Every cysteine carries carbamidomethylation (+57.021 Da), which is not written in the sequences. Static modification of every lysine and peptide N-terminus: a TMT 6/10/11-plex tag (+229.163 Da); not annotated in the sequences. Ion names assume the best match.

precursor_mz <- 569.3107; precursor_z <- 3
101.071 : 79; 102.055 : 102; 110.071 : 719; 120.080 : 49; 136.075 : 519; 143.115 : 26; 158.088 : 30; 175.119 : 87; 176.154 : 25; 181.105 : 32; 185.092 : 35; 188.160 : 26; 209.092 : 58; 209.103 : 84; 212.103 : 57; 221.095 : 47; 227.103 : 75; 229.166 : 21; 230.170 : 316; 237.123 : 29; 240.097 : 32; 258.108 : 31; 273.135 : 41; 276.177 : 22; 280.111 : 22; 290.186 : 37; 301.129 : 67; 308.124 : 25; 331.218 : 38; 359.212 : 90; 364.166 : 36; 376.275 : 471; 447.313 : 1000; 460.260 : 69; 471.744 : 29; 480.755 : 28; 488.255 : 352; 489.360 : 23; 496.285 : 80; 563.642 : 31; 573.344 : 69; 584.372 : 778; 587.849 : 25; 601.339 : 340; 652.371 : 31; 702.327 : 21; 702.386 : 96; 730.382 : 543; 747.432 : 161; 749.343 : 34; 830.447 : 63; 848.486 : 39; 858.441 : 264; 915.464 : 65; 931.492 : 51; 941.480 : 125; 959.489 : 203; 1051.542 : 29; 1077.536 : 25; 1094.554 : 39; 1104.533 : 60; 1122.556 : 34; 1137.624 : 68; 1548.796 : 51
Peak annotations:
y1 +K: 376.275
y2 +A: 447.313
y3 +H: 584.372
y4 +Y: 747.432
y5 +T: 848.486
b1 +E: 359.212
b2 +E: 488.255
b3 +L: 601.339
b4 +E: 730.382
b5 +Q: 858.441
b6 +T: 959.489
b7 +Y: 1122.556
b6-H2O: 941.480
b7-H2O: 1104.533
a1: 331.218
a2: 460.260
a3: 573.344
a4: 702.386
a5: 830.447
a6: 931.492
a7: 1094.554
internal-HA: 209.103
internal-EQ-H2O: 240.097
internal-EQ: 258.108
internal-YH-CO: 273.135
internal-YH: 301.129
Q immonium: 101.071
E immonium: 102.055
H immonium: 110.071
Y immonium: 136.075
intact tag: 230.170
Candidate peptides:
- EELEQTYHAK | secure, 99%
Molecular formula: C70[13C]8H122N16[15N]2O24
Calculated monoisotopic mass: 1704.9088 Da
Backbone bonds with an ion: 9 of 9
From protein: Lamin-B1 (LMNB1, P20700)
Location: 262-271
Taxon: Homo sapiens
Order taken from the database: none

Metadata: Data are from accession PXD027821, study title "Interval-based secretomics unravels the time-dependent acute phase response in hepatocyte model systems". The sample material stems from Homo sapiens. Sample details: material: secretome (cell culture supernatant). Enzyme: trypsin. Spectra were acquired on Q Exactive.